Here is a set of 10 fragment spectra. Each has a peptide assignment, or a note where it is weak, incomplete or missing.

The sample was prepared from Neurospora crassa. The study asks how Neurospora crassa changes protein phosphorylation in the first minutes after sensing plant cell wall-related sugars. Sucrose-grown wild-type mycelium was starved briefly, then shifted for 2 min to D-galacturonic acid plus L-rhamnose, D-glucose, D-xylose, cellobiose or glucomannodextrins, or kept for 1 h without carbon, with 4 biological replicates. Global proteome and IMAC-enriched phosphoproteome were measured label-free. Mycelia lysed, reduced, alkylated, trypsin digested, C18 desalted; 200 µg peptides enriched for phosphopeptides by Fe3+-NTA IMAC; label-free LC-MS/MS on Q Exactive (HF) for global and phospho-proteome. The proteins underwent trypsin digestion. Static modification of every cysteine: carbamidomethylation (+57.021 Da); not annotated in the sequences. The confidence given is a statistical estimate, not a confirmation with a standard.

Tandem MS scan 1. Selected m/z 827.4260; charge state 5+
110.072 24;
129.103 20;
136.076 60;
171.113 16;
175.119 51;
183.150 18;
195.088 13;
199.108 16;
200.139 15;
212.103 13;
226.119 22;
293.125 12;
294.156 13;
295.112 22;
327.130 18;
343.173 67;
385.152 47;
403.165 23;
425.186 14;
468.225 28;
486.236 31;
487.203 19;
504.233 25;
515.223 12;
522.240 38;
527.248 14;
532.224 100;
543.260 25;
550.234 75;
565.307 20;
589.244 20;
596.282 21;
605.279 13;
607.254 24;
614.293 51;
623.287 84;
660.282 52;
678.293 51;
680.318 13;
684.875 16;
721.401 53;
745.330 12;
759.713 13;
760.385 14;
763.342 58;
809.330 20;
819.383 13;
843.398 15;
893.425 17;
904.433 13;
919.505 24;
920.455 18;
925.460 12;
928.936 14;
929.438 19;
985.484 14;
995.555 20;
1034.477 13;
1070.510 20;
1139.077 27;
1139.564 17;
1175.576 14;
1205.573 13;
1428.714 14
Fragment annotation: y1 +R (175.12), y7 (904.43), y10 +ASI (1175.58), y13 +PGV (1428.71), y21^2 (1139.08), y21^3 (759.71), b3 +RAD (343.17), b7 (721.40), b9 +PT (919.51), b4-NH3^2 (212.10), Imm-H (110.07)
Proposed sequence: RADPPIAPTPQNTPLNTAPISSHAQQPGVASIKEEDLDR at M+1 (35%); RADPPIAPTPQNTPLN[+0.9840]TAPISSHAQQPGVASIKEEDLDR (10%); RADPPIAPTPQN[+0.9840]TPLNTAPISSHAQQPGVASIKEEDLDR (10%)
Either deamidation, or the instrument picked a heavier isotope.

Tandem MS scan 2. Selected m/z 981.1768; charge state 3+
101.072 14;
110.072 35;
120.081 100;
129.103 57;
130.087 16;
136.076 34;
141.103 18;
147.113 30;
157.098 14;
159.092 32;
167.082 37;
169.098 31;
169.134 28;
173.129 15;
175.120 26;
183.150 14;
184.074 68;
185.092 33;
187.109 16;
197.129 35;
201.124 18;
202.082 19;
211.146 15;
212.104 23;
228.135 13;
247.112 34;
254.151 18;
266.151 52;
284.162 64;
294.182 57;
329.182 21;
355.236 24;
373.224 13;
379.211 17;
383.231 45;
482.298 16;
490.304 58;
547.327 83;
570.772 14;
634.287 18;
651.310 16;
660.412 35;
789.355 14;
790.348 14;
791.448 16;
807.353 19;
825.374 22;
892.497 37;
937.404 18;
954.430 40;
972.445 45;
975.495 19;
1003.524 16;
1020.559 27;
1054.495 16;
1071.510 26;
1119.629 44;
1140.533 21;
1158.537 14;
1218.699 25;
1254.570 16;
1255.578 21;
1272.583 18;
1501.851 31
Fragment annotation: y1 +K (147.11), y2 +F (294.18), y3^2 +V (197.13), y4 +P (490.30), y5 +G (547.33), y6 +L (660.41), y7 +M (791.45), y8 +T (892.50), y9 +Q (1020.56), y10 +V (1119.63), y11 +V (1218.70), y14 +PSV (1501.85), b3 +QLH (379.21), b5 +E[+14.0157]E (651.31), b7 +SS (825.37), b8 +F (972.45), b9 +V (1071.51), b10 +S (1158.54), b11 +N (1272.58), y1-H2O (129.10), y1-NH3 (130.09), y9-NH3 (1003.52), b5-NH3 (634.29), b7-H2O (807.35), b8-H2O (954.43), b9-NH3 (1054.50), b10-H2O (1140.53), b10-H2O^2 (570.77), b11-H2O (1254.57), b11-NH3 (1255.58), a1 (101.07), precursor-NH3^3 (975.50), internal PA-CO (141.10), internal PS-CO (157.10), internal PS-H2O (167.08), internal PA (169.10), internal SN-H2O (184.07), internal PS (185.09), internal VS (187.11), internal SN (202.08), internal NP (212.10), internal VQ (228.14), internal GPV (254.15), internal PAP (266.15), internal PSV (284.16), internal VQT (329.18), internal PSVV (383.23), internal PSVVV (482.30), Imm-H (110.07), Imm-F (120.08)
Proposed sequence: QLHE[+14.0157]ESSFVSNPAPSVVVQTMLGPVFK (45%); QLHEE[+14.0157]SSFVSNPAPSVVVQTMLGPVFK (45%)
Positional isomers that this scan does not fully resolve.

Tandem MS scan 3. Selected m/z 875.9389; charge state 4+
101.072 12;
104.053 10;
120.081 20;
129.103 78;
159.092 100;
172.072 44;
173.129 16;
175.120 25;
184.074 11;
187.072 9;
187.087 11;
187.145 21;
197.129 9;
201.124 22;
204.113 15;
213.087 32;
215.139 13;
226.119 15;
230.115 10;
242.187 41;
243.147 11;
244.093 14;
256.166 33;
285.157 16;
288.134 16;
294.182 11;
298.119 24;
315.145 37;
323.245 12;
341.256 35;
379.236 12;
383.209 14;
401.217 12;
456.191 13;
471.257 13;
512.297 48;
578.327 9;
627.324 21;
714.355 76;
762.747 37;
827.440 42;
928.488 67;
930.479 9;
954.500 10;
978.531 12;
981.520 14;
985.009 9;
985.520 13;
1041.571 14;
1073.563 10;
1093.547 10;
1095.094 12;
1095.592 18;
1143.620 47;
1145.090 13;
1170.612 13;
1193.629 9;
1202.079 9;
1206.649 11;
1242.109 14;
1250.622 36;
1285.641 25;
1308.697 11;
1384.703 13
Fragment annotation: y1 +R (175.12), y4 +SHL (512.30), y5 +D (627.32), y6 +S (714.36), y7 +I (827.44), y8 +T (928.49), y9 +I (1041.57), y10 +E (1170.61), y11 +D (1285.64), y12 +V (1384.70), y17^2 (985.01), y21^2 (1202.08), y22^2 +P (1250.62), b2 +LT (215.14), b3 +W (401.22), y22-NH3^2 (1242.11), b2-H2O (197.13), b3-H2O (383.21), b9-H2O (981.52), a2 (187.15), internal GN (172.07), internal SI-CO (173.13), internal SI (201.12), internal PD (213.09), internal TQ (230.12), internal NK (243.15), internal IGN (285.16), internal TW (288.13), internal WQ (315.15), Imm-Q (101.07), Imm-M (104.05), Imm-W (159.09)
Proposed sequence: LTWQSIGNVPDMGMTQLNKVDEITISDSHLR at M+2 (85%); LTWQSIGN[+0.9840]VPDMGMTQLNKVDEITISDSHLR at M+1 (5%)
Either deamidation, or the instrument picked a heavier isotope.
Intensity explained: 58%

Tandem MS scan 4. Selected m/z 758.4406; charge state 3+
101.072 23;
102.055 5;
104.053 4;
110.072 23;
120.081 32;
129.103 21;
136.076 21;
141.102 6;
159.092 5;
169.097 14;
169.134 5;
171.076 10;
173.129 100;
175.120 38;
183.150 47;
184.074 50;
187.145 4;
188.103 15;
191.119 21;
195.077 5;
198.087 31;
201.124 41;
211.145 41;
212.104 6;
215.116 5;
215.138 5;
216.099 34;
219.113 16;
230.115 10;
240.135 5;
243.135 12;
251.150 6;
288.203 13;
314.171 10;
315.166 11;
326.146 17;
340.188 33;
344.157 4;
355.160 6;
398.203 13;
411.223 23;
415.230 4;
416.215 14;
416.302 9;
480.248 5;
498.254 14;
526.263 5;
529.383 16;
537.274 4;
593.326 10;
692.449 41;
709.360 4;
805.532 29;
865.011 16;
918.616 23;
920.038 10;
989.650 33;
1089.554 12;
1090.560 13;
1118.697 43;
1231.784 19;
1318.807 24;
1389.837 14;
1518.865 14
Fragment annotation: y1 +R (175.12), y3 +LK (416.30), y4 +L (529.38), y5 +Y (692.45), y6 +I (805.53), y7 +L (918.62), y8 +A (989.65), y9 +E (1118.70), y10 +I (1231.78), y11 +S (1318.81), y12 +A (1389.84), y13 +E (1518.87), y15^2 +PL (865.01), b2 +SL (201.12), b3 +N (315.17), b4 +T (416.22), y16-H2O^2 (920.04), b4-H2O (398.20), b5-H2O (526.26), a2 (173.13), internal PL-CO (183.15), internal NT-CO (188.10), internal NT-H2O (198.09), internal PL (211.15), internal TQ-H2O (212.10), internal LE-CO (215.14), internal NT (216.10), internal TQ (230.12), internal LE (243.14), internal LEA (314.17), internal NTQ-H2O (326.15), internal PLE (340.19), internal NTQ (344.16), internal PLEA (411.22), internal PLEAS (498.25), Imm-Q (101.07), Imm-E (102.06), Imm-Y (136.08)
Proposed sequence: SLNTQPLEASIEALIYLLKR at M+1 (99%)
Intensity explained: 74%

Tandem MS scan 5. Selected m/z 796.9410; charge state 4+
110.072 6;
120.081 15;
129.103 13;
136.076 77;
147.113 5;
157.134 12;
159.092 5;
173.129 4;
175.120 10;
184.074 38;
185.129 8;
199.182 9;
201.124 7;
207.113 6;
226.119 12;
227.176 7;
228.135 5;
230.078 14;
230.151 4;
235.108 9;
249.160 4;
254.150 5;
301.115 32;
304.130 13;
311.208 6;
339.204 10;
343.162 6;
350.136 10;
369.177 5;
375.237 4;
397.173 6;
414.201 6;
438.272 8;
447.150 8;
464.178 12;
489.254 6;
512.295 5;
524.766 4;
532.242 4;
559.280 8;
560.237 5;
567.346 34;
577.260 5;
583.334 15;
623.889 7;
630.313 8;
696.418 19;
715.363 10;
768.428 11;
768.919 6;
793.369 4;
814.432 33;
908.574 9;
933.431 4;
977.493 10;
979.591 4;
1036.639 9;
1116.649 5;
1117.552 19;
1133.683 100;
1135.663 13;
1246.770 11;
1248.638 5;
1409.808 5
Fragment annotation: y1 +R (175.12), y3 +SL (375.24), y4 +H (512.30), y5 +A (583.33), y6 +L (696.42), y8 +LV (908.57), y10 +GA (1036.64), y11 +P (1133.68), y11^2 (567.35), y12 +L (1246.77), y12^2 (623.89), b2 +AI (185.13), b7 (715.36), b8 +V (814.43), b9 +Y (977.49), b9^2 (489.25), b10^2 +A (524.77), b12 +SL (1248.64), y11-NH3 (1116.65), b11-H2O (1117.55), b11-H2O^2 (559.28), a2 (157.13), internal SL-CO (173.13), internal LL-CO (199.18), internal SL (201.12), internal YA-CO (207.11), internal PGA (226.12), internal LL (227.18), internal LN (228.14), internal ND (230.08), internal TK (230.15), internal YA (235.11), internal NDA (301.12), internal LPGA (339.20), internal LND (343.16), internal DAY (350.14), internal LNDA (414.20), internal PGALV (438.27), internal NDAY (464.18), Imm-H (110.07), Imm-Y (136.08)
Proposed sequence: AITKGEDVYASLLLNDAYLPGALVLAHSLR at M+1 (90%); AITKGEDVYASLLLN[+0.9840]DAYLPGALVLAHSLR (10%)
Either deamidation, or the instrument picked a heavier isotope.
Intensity explained: 75%

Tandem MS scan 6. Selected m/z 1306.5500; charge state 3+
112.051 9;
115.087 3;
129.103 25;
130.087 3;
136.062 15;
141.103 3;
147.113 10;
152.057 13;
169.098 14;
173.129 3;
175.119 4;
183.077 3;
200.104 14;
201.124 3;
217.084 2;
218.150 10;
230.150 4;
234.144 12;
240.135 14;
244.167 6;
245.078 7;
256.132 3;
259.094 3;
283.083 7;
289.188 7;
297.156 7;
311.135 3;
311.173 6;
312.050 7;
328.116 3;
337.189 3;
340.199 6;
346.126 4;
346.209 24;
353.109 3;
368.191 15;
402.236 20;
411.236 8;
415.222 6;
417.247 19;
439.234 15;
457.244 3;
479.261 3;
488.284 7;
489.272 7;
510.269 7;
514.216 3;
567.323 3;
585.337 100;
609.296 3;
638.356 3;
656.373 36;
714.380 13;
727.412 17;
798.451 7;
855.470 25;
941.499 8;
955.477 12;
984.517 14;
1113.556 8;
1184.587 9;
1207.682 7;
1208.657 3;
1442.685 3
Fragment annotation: y1 +K (147.11), y2 +S (234.14), y4 +PA (402.24), y5 +S (489.27), y8 +PGA (714.38), y11 +PGS (955.48), b2 +AQ (200.10), y1-H2O (129.10), y1-NH3 (130.09), b2-NH3 (183.08)
Proposed sequence: AQS[+79.9663]EVTQNGVNYHDDDDLSSPRSPTS[+79.9663]PGSPGASPASK at M+2 (10%); AQSEVTQNGVNYHDDDDLSSPRS[+79.9663]PTS[+79.9663]PGSPGASPASK at M+2 (5%); AQSEVTQNGVNYHDDDDLSS[+79.9663]PRSPTS[+79.9663]PGSPGASPASK at M+2 (5%); AQS[+79.9663]EVTQNGVNYHDDDDLSSPRS[+79.9663]PTSPGSPGASPASK at M+2 (5%)
Positional isomers that this scan does not fully resolve.

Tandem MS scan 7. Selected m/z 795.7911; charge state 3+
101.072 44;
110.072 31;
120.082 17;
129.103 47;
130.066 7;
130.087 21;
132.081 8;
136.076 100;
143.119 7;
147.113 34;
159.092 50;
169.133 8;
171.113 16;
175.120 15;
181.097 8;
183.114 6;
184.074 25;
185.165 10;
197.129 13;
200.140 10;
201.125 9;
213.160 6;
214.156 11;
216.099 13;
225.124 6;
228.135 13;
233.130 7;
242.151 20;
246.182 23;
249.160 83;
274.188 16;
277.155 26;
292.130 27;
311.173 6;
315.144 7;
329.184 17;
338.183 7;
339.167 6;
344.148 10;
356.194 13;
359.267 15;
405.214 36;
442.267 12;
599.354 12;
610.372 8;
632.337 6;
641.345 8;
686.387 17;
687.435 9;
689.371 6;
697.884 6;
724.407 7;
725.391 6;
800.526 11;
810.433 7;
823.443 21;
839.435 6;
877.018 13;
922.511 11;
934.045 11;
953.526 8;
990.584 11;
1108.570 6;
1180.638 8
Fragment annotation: y1 +K (147.11), y2 +V (246.18), y3 +L (359.27), y6 +TNI (687.44), y7 +I (800.53), y15^2 (877.02), y16^2 +N (934.05), y17^2 +L (990.58), b2 +LY (277.16), b3 +Q (405.21), b5 +LN (632.34), y1-H2O (129.10), y1-NH3 (130.09), a2 (249.16), internal ITN-H2O (311.17), internal ITN (329.18), internal DEV (344.15), internal QLN (356.19), internal ITNI (442.27), internal PDRIK (610.37), internal PDRIKD (725.39), Imm-Q (101.07), Imm-Y (136.08)
Proposed sequence: LYQLNPDRIKDEVITNILVK at M+1 (90%)
Intensity explained: 53%

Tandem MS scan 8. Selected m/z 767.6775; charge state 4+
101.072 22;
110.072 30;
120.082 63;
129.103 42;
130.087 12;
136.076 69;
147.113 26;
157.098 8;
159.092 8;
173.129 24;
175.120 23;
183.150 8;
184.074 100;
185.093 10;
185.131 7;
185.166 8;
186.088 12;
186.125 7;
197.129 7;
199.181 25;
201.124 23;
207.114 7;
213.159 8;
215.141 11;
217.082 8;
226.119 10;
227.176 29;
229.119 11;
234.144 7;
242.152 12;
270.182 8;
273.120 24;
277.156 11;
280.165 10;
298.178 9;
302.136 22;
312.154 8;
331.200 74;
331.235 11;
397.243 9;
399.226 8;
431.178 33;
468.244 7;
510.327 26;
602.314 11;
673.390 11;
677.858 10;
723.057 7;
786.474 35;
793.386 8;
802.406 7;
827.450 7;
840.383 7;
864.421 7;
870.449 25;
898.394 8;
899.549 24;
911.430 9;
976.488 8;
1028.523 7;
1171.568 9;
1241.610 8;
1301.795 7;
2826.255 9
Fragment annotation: y1 +K (147.11), y2 +S (234.14), y3 +P (331.20), y6 +GVD (602.31), y12 (1241.61), y13^2 +L (677.86), y17^2 (870.45), b3 +IPS (298.18), b5 +LV (510.33), b7 +IY (786.47), b8 +L (899.55), y1-H2O (129.10), y1-NH3 (130.09), y3-H2O^2 (157.10), b3-H2O (280.17), a2 (183.15), a3 (270.18), internal SGQ (273.12), internal VDP (312.15), internal PSLV (397.24), internal PSLVIY (673.39), Imm-Q (101.07), Imm-H (110.07), Imm-Y (136.08)
Proposed sequence: IPSLVIYLLDTVSGQILASSKHEGVDPSK at M+1 (90%)
Intensity explained: 46%

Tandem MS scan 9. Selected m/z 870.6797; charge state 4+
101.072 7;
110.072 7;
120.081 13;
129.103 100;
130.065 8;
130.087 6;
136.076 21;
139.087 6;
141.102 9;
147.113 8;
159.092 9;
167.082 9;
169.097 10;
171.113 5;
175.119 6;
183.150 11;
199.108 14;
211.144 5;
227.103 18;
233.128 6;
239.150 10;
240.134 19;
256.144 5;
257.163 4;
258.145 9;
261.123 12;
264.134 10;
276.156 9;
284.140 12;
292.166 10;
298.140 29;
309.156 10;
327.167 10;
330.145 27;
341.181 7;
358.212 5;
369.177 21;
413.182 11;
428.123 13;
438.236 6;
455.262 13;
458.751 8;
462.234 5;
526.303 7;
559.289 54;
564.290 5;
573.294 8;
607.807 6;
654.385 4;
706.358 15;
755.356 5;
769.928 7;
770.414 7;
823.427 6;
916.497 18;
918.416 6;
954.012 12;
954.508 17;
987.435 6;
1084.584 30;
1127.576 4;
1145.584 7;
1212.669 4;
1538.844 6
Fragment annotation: y1 +K (147.11), y2 +E (276.16), y3 +W (462.23), y4 +P (559.29), y5 +F (706.36), y7 +PI (916.50), y7^2 (458.75), y9 +PA (1084.58), y10 +K (1212.67), y13 +PTQ (1538.84), y13^2 (769.93), y17^2 (954.01), b2 +YP (261.12), b3 +S[+79.9663] (428.12), y1-H2O (129.10), y1-NH3 (130.09), y2-H2O (258.15), b3-H3PO4 (330.15), a2 (233.13), internal AAP (240.13), internal PEA (298.14), internal PTQ-H2O (309.16), internal PTQ (327.17), internal PKD (341.18), internal TQK (358.21), internal PEAA (369.18), internal PWE (413.18), internal PPKD (438.24), internal PTQK (455.26), internal PAPIF (526.30), internal PPKDMW (755.36), Imm-Q (101.07), Imm-F (120.08), Imm-Y (136.08), Imm-W (159.09), y17^2 iso1 (954.51)
Proposed sequence: YPS[+79.9663]PPKDMWYKVPEAAPTQKPAPIFPWEK at M+1 (90%)
Intensity explained: 72%

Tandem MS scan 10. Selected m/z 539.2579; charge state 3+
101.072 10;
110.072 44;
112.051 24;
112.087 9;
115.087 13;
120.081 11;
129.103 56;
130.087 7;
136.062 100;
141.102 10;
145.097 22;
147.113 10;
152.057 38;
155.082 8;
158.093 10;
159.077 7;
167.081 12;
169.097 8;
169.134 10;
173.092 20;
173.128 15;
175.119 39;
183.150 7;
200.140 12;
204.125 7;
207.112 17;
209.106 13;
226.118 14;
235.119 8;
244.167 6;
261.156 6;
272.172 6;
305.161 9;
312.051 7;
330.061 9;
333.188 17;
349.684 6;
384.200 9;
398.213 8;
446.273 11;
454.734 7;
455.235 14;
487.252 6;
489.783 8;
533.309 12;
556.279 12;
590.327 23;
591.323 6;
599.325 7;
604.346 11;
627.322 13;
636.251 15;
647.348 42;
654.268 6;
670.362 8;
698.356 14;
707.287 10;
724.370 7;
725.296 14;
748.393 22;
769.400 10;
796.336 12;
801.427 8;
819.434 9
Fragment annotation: y1 +R (175.12), y3 +GT (333.19), y4 +L (446.27), y5 +S (533.31), y6 +G (590.33), y7 +G (647.35), y8 +T (748.39), y9 +A (819.43), b6 (654.27), b7 +A (725.30), b8 +A (796.34), y1-NH3 (158.09), y9-H2O (801.43), b4-H3PO4 (384.20), b5-H3PO4 (455.24), b6-H3PO4 (556.28), b6-H2O (636.25), b7-H3PO4 (627.32), b7-H2O (707.29), b8-H3PO4 (698.36), b8-H3PO4^2 (349.68), b9-H3PO4 (769.40), Imm-R-NH3 (112.09)
Proposed sequence: RS[+79.9663]GTATAAATGGSLGTR at M+1 (50%); RSGT[+79.9663]ATAAATGGSLGTR at M+1 (50%)
Positional isomers that this scan does not fully resolve.